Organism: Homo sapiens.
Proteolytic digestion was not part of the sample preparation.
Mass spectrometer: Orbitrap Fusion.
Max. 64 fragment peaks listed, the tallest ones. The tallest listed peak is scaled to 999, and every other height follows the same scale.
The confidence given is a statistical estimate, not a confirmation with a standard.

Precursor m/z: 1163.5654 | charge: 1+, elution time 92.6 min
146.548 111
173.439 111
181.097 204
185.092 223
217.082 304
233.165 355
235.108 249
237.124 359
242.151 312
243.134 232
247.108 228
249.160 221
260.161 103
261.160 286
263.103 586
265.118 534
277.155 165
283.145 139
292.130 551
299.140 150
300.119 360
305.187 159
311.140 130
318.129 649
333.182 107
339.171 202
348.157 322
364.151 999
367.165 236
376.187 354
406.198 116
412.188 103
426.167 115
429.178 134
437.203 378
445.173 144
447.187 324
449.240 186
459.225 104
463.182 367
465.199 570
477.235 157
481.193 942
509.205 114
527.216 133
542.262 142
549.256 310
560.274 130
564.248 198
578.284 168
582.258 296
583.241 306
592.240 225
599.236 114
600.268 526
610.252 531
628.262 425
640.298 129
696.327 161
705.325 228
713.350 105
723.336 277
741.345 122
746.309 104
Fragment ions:
| m/z | ion |
|---|---|
| 260.16 | y2 |
| 265.12 | b2 |
| 481.19 | b4 |
| 628.26 | b5 |
| 741.35 | b6 |
| 242.15 | y2-H2O |
| 463.18 | b4-H2O |
| 610.25 | b5-H2O |
| 723.34 | b6-H2O |
| 237.12 | a2 |
| 600.27 | a5 |
| 713.35 | a6 |
| 300.12 | int(TTD-H2O) |
| 318.13 | int(TTD) |
| 364.15 | int(TDF) |
| 376.19 | int(DFI) |
| 465.20 | int(TTDF) |
| 477.24 | int(TDFI) |
ID: YTTDFIYQL
Estimated confidence: 99%
Alternative assignments: none close
Modified residues: none
Calculated monoisotopic mass: 1162.5546 Da
Share of listed intensity explained: 44%
Backbone bonds with an ion: 5 of 8
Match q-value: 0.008
Neutral mass: 1162.558 Da